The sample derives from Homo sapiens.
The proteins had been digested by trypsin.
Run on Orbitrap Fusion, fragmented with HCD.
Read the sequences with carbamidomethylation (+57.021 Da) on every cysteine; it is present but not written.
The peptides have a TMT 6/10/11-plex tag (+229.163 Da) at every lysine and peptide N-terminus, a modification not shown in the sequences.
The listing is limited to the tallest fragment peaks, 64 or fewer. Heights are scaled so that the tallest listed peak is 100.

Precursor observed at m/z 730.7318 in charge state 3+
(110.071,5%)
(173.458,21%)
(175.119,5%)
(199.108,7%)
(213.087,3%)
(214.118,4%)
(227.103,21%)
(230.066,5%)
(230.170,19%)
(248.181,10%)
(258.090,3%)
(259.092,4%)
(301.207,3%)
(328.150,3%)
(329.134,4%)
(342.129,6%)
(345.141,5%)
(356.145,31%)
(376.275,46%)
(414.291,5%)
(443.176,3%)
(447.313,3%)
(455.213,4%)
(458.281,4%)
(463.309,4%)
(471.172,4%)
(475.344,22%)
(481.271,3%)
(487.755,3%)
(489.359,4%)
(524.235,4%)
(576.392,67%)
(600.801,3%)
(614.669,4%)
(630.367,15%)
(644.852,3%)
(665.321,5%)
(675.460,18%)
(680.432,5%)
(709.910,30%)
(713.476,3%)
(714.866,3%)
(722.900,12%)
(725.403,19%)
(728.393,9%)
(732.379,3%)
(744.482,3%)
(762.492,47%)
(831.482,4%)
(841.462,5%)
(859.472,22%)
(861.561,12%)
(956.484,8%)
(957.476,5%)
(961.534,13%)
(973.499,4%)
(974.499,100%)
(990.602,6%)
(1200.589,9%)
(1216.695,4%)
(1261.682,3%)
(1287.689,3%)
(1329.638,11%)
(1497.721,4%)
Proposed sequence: ALSETQDPEEVSVTVK
Reliability: secure
Also possible: none in contention
Molecular formula: C89[13C]8H162N20[15N]2O34 | Share of listed intensity explained: 71% | Cleavages seen: 12 of 15 | Species: Homo sapiens | Observed mass: 2189.174 Da | Termini: one end was not made by the enzyme
Fragment assignments: 376.275 = y1; 475.344 = y2; 576.392 = y3; 675.460 = y4; 762.492 = y5; 861.561 = y6; 990.602 = y7; 1216.695 = y9; 301.207 = b1; 414.291 = b2; 630.367 = b4; 859.472 = b6; 974.499 = b7; 1200.589 = b9; 1329.638 = b10; 744.482 = y5-H2O; 841.462 = b6-H2O; 956.484 = b7-H2O; 957.476 = b7-NH3; 1497.721 = b12-H2O; 831.482 = a6; 199.108 = int. PE-CO; 213.087 = int. DP; 227.103 = int. PE; 259.092 = int. EE; 342.129 = int. DPE; 345.141 = int. TQD; 356.145 = int. PEE; 455.213 = int. PEEV; 471.172 = int. DPEE; 230.170 = tag ion